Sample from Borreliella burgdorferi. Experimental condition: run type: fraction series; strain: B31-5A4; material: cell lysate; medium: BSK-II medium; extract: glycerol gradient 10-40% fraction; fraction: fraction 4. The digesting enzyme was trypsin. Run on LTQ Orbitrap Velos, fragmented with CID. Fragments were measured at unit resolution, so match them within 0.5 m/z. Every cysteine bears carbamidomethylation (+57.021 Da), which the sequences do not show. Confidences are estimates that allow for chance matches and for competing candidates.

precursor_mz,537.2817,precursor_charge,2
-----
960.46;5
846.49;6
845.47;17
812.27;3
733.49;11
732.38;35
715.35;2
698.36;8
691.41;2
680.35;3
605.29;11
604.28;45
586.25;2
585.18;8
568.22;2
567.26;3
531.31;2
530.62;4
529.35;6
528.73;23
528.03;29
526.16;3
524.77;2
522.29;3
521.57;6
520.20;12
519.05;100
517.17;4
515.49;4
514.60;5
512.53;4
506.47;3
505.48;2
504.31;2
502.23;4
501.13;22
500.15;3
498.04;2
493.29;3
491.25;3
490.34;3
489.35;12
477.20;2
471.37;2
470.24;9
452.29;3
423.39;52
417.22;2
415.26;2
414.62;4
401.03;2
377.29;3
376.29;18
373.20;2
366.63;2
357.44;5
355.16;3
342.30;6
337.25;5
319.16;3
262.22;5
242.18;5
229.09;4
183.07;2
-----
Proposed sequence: LDIQDINSR (prob. 99%)
Modified residues: none | Formula: C44H76N14O17 | Monoisotopic mass: 1072.5513 Da | Mass error: -2.3 ppm | Share of listed intensity explained: 52% | Backbone bonds with an ion: 7 of 8 | Taxon: Borreliella burgdorferi | Neutral mass: 1072.549 Da
Identified fragments:
229.09	b_2+
262.22	y_2+
342.30	b_3+
376.29	y_3+
377.29	y_3+ M+1
423.39	y_7++
452.29	b_4-H2O+
470.24	b_4+
489.35	y_4+
490.34	y_4+ M+1
528.03	parent-H2O++
567.26	b_5-H2O+
585.18	b_5+
604.28	y_5+
605.29	y_5+ M+1
680.35	b_6-H2O+
698.36	b_6+
715.35	y_6-NH3+
732.38	y_6+
733.49	y_6+ M+1
845.47	y_7+
846.49	y_7+ M+1
960.46	y_8+